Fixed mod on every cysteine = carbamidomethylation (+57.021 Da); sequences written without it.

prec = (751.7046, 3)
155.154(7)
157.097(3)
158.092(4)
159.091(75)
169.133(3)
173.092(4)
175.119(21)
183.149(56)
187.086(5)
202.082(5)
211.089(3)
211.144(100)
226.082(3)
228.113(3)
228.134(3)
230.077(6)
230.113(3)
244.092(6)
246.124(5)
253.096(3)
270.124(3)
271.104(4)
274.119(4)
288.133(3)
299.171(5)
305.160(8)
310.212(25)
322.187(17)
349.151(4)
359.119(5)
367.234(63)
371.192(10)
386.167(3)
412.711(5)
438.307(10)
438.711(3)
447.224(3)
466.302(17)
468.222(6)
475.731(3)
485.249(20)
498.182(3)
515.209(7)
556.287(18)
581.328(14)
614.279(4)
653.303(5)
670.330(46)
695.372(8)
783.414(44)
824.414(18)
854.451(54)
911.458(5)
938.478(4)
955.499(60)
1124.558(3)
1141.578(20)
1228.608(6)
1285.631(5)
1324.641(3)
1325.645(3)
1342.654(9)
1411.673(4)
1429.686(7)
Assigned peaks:
* 175.12 = y1
* 322.19 = y2
* 485.25 = y3
* 556.29 = y4
* 670.33 = y5
* 783.41 = y6
* 854.45 = y7
* 955.50 = y8
* 1141.58 = y9
* 1228.61 = y10
* 1285.63 = y11
* 1342.65 = y12
* 1429.69 = y13
* 211.14 = b2
* 310.21 = b3
* 367.23 = b4
* 466.30 = b5
* 581.33 = b6
* 695.37 = b7
* 824.41 = b8
* 158.09 = y1-17
* 305.16 = y2-17
* 468.22 = y3-17
* 653.30 = y5-17
* 938.48 = y8-17
* 1124.56 = y9-17
* 1324.64 = y12-18
* 1411.67 = y13-18
* 183.15 = a2
* 438.31 = a5
* 157.10 = internal-VG
* 173.09 = internal-TA
* 202.08 = internal-SGG
* 226.08 = internal-NE-18
* 228.13 = internal-LN
* 230.08 = internal-DN
* 244.09 = internal-NE
* 246.12 = internal-SW-28
* 270.12 = internal-WT-18
* 274.12 = internal-SW
* 288.13 = internal-WT
* 299.17 = internal-ALN
* 349.15 = internal-NAY
* 359.12 = internal-DNE
* 371.19 = internal-VGVD
* 386.17 = internal-GVDN
* 159.09 = W immonium
* 1325.65 = y12-18 iso1
Top hit: [+26.0157]-IAVGVDNESGGSWTALNAYFR (90%)
Modifications: an acetaldehyde adduct on the N-terminus; Precursor neutral mass: 2252.092 Da

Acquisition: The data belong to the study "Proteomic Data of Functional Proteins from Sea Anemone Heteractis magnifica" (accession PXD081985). Conditions of this sample: organism: Heteractis magnifica; material: tentacle tissue. Digestion: trypsin. Fragmentation was carried out by HCD, with Q Exactive as the instrument.